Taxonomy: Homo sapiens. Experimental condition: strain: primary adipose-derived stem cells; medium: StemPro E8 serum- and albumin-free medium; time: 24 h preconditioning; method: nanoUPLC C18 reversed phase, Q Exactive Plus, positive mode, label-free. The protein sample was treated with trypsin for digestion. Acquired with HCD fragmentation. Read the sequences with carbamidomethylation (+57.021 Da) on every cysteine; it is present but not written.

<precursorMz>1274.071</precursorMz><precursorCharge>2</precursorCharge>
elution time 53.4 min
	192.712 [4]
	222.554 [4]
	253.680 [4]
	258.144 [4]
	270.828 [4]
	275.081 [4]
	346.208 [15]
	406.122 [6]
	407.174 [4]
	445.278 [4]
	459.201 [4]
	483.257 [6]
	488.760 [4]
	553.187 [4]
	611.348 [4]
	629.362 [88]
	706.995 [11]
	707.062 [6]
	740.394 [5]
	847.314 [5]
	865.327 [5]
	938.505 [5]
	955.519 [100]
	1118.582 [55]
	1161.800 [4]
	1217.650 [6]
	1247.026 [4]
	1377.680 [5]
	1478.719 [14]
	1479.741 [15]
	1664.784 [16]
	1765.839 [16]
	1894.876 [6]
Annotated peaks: y3+ (346.208), y4+ (445.278), y6+ (629.362), y9+ (955.519), y10+ (1118.582), y11+ (1217.650), y12+ (1377.680), y13+ (1478.719), y15+ (1664.784), y16+ (1765.839), y17+ (1894.876), b3+ (407.174), y2-NH3+ (258.144), y6-H2O+ (611.348), y7-NH3+ (740.394), b7-NH3+ (865.327), int. CN (275.081), int. CNM (406.122), int. PSVAQ (483.257), int. FCNM (553.187)
What it could be:
1) VFCNMETGETCVYPTQPSVAQK picked at isotope +1 (probable)
Modified residues: only the fixed ones; Elemental formula: C108H168N28O37S3; Backbone bonds with an ion: 12 of 21; Protein: Collagen alpha-1(I) chain (COL1A1, P02452); Taxon: Homo sapiens; Observed mass: 2546.127 Da (M+1 peak)